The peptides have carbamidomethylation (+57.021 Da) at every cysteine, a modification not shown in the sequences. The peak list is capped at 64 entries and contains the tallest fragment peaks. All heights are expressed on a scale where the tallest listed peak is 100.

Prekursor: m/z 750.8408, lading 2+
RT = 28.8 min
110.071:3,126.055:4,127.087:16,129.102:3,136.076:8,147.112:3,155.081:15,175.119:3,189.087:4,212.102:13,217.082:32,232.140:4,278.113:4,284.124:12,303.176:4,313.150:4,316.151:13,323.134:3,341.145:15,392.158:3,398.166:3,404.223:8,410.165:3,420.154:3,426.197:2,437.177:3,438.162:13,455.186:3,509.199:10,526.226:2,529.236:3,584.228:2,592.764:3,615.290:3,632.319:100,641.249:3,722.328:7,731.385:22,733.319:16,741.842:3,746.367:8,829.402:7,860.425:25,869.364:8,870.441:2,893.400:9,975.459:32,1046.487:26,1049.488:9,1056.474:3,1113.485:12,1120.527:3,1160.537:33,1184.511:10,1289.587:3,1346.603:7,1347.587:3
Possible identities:
1. GPGENADEVPMTAGR [99%]
Chemical formula: C60H97N19O24S | Monoisotopic mass: 1499.6675 Da | Bond coverage: 13 of 14 | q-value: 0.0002 | Species: Frankia alni | Order not fixed by the main ion series: P10-M11
Ion assignments: 632.319 -> y6 | 1160.537 -> y11 | 975.459 -> y9 | 1046.487 -> y10 | 860.425 -> y8 | 731.385 -> y7 | 127.087 -> a2 | 155.081 -> b2 | 341.145 -> b4 | 438.162 -> b5-NH3 | 212.102 -> b3 | 284.124 -> internal PGE | 509.199 -> b6-NH3 | 404.223 -> y4 | 869.364 -> b9 | 722.328 -> y14(2+) | 1346.603 -> y13 | 313.150 -> a4 | 303.176 -> y3 | 232.140 -> y2 | 641.249 -> b7 | 1289.587 -> y12 | 398.166 -> internal PGEN | 615.290 -> y6-NH3 | 437.177 -> b5-H2O | 741.842 -> prec-H2O(2+) | 175.119 -> y1 | 323.134 -> b4-H2O | 455.186 -> b5 | 584.228 -> internal PGENAD | 526.226 -> b6

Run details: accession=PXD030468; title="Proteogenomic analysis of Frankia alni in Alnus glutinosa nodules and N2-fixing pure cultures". The analysed material came from Frankia alni. Sample details: strain: ACN14a. The digest was prepared with trypsin. Which instrument? Q Exactive HF.